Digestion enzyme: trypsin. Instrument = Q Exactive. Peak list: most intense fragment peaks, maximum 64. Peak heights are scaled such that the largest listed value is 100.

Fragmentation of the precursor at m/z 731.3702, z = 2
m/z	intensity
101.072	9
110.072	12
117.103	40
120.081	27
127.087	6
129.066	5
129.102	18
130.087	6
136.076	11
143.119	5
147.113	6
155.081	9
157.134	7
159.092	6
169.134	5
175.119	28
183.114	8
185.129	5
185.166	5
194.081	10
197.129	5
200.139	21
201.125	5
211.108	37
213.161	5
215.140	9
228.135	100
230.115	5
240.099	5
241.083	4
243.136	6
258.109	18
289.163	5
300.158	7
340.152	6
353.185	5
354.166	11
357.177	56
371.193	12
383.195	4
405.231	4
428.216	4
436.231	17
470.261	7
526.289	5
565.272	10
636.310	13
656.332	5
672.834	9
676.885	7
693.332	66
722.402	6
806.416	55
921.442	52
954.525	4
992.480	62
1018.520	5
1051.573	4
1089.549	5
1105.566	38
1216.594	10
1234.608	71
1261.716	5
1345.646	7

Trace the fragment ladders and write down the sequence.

The 2+ precursor ion, m/z 731.3702, has neutral mass 1460.726 Da.

Starting from water plus a proton (19.018), the y series reads from the C-terminus:
y1 175.119: +156.101 = R
y2 289.163: +114.044 = N
y3 436.231: +147.068 = F
y4 565.272: +129.041 = E
y5 636.310: +71.038 = A
y6 693.332: +57.022 = G
y7 806.416: +113.084 = L/I
y8 921.442: +115.026 = D
y9 992.480: +71.038 = A
y10 1105.566: +113.086 = L/I
y11 1234.608: +129.042 = E
The last y ion falls 227.13 short of MH+, which corresponds to maybe A + R, or L/I + N, or Q + V; order not shown

b ions in order from the N-terminus, measured from a proton (1.007):
b2 228.135: +227.128 = maybe A + R, or L/I + N, or Q + V; order not shown
b3 357.177: +129.042 = E
b4 470.261: +113.084 = L/I

From these steps alone: [227.128]ELADLGAEFNR. L is written for L/I.

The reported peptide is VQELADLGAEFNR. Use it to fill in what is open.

227.128: VQ, 227.127 by calculation
Whole peptide: calculated 1460.726 Da, measured 1460.726.

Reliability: 99%
Fragment assignments: b(2) at 228.135 | y(11) at 1234.608 | y(6) at 693.332 | y(9) at 992.480 | b(3) at 357.177 | y(7) at 806.416 | y(8) at 921.442 | y(10) at 1105.566 | b(2)-NH3 at 211.108 | y(1) at 175.119 | imm. F at 120.081 | a(2) at 200.139 | QE internal at 258.109 | y(3) at 436.231 | y(5) at 636.310 | QEL internal at 371.193 | y(4) at 565.272 | y(11)-H2O at 1216.594 | EL-CO internal at 215.140 | imm. Q at 101.072 | y(12)-H2O 2+ at 672.834 | LA-CO internal at 157.134 | b(4) at 470.261 | y(12)-NH3 at 1345.646 | LAD internal at 300.158 | b(3)-NH3 at 340.152 | EL internal at 243.136 | QE-H2O internal at 240.099 | QE-CO internal at 230.115 | LA internal at 185.129 | QEL-H2O internal at 353.185 | y(2) at 289.163 | GA internal at 129.066